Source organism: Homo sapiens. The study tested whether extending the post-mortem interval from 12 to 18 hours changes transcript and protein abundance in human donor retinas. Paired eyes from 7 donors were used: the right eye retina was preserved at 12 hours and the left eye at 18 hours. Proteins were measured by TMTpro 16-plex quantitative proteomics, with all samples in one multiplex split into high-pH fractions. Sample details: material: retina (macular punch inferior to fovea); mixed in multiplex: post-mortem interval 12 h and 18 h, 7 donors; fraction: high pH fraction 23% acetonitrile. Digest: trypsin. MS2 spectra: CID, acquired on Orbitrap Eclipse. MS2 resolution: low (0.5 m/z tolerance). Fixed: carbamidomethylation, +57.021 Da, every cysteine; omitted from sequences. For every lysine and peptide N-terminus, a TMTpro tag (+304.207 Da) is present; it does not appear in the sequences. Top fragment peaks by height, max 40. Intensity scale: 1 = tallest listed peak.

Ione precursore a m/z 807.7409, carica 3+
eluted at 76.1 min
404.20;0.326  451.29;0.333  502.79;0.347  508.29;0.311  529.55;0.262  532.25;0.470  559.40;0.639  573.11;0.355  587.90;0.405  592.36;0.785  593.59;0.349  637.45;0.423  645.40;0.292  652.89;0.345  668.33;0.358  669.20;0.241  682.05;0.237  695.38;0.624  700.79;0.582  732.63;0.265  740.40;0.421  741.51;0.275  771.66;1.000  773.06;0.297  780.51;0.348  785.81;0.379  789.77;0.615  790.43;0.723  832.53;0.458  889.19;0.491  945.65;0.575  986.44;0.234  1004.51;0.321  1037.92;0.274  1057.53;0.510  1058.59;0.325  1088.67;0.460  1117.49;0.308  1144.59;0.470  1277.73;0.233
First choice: MGVPEADLCSPSDLLQGTAR
Confidence: 90%
Modified residues: only the fixed ones
Chemical formula: C95[13C]7H170N26[15N]2O35S2
Monoisotopic mass: 2420.2000 Da
Intensity explained: 45%
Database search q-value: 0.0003
Source protein: Leucine-rich repeat and calponin homology domain-containing protein 4 (LRCH4, O75427)
Position in protein: 614-633
Assigned peaks:
404.20;0.326 [y4]  451.29;0.333 [?]  502.79;0.347 [?]  508.29;0.311 [?]  529.55;0.262 [y10++]  532.25;0.470 [y5]  559.40;0.639 [?]  573.11;0.355 [y11++]  587.90;0.405 [?]  592.36;0.785 [b3]  593.59;0.349 [?]  637.45;0.423 [?]  645.40;0.292 [y6]  652.89;0.345 [y12++]  668.33;0.358 [?]  669.20;0.241 [?]  682.05;0.237 [?]  695.38;0.624 [?]  700.79;0.582 [?]  732.63;0.265 [?]  740.40;0.421 [?]  741.51;0.275 [?]  771.66;1.000 [?]  773.06;0.297 [?]  780.51;0.348 [?]  785.81;0.379 [?]  789.77;0.615 [?]  790.43;0.723 [?]  832.53;0.458 [b13++]  889.19;0.491 [b14++]  945.65;0.575 [b15++]  986.44;0.234 [b7-H2O]  1004.51;0.321 [b7]  1037.92;0.274 [b17++]  1057.53;0.510 [y10]  1058.59;0.325 [y10 M+1]  1088.67;0.460 [b18++]  1117.49;0.308 [b8]  1144.59;0.470 [y11]  1277.73;0.233 [b9]